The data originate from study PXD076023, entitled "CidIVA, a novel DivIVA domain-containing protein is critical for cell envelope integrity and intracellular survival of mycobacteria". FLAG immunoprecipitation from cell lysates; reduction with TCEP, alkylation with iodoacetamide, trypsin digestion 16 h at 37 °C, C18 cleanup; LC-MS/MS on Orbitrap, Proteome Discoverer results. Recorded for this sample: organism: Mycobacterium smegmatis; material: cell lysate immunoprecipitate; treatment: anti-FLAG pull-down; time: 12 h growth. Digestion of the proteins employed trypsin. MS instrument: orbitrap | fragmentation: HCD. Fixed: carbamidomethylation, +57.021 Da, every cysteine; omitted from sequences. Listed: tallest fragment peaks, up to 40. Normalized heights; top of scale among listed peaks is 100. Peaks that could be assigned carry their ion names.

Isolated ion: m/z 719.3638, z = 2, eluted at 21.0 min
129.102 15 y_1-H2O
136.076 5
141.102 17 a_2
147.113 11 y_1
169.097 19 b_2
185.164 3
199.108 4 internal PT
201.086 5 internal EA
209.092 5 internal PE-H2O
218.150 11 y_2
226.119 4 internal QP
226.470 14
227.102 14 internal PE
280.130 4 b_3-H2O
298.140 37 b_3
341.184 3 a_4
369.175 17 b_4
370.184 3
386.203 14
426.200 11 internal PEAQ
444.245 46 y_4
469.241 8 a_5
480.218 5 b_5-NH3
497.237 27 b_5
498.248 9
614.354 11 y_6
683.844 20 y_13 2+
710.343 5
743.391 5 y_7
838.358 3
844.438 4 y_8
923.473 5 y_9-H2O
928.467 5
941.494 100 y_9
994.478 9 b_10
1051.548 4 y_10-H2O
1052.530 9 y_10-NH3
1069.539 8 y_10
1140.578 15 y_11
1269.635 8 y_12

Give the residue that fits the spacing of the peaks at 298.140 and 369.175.
Observed 71.035, residue mass 71.037, matched to alanine (A).

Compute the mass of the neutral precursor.
Neutral mass = 2 × (m/z − 1.00728) = 1436.713 Da.

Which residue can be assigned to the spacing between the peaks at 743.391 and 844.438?
Gap 101.047: threonine (T), residue mass 101.048.

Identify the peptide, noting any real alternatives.
APEAQPTEGLPEAK
ID confidence: 99%

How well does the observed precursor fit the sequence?
Theory gives m/z 719.3646; the error is then -1.2 ppm.

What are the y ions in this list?
y1, y2, y4, y6, y7, y8, y9, y10, y11, y12 and y13.